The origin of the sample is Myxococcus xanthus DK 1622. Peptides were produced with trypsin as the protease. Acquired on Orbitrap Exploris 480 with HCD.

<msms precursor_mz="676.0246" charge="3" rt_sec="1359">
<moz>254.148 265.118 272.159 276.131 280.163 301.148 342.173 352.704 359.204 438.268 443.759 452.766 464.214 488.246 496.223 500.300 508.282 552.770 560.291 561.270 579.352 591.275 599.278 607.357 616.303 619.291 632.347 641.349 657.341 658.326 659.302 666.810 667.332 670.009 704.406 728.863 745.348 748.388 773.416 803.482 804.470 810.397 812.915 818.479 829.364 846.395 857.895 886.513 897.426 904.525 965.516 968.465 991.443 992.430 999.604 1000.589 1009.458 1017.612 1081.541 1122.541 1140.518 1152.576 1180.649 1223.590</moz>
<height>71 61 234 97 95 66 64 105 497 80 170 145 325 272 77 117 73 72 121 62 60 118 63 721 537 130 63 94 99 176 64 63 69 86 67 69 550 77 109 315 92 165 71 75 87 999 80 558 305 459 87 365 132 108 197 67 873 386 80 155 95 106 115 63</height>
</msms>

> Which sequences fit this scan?
LLSHGVPVTIYTEQEPSR
P(correct): 99%

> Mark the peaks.
y3 359.204, y4 488.246, y5 616.303, y6 745.348, y7 846.395, y8 1009.458, y9 1122.541, y10 1223.590, b5 508.282, b6 607.357, b7 704.406, b7++ 352.704, b8 803.482, b9 904.525, b9++ 452.766, b10 1017.612, y3-NH3 342.173, y5-NH3 599.278, y7-NH3 829.364, y8-H2O 991.443, y8-NH3 992.430, y8-H2O++ 496.223, y9-H2O++ 552.770, b9-H2O 886.513, b9-H2O++ 443.759, b10-H2O 999.604, b10-H2O++ 500.300, internal-GVP 254.148, internal-YT 265.118
Further peaks fit a co-eluting peptide: SLALASGADGYISK (2+, m/z 676.86): b3 272.159, y8 810.397, y9 897.426, y10 968.465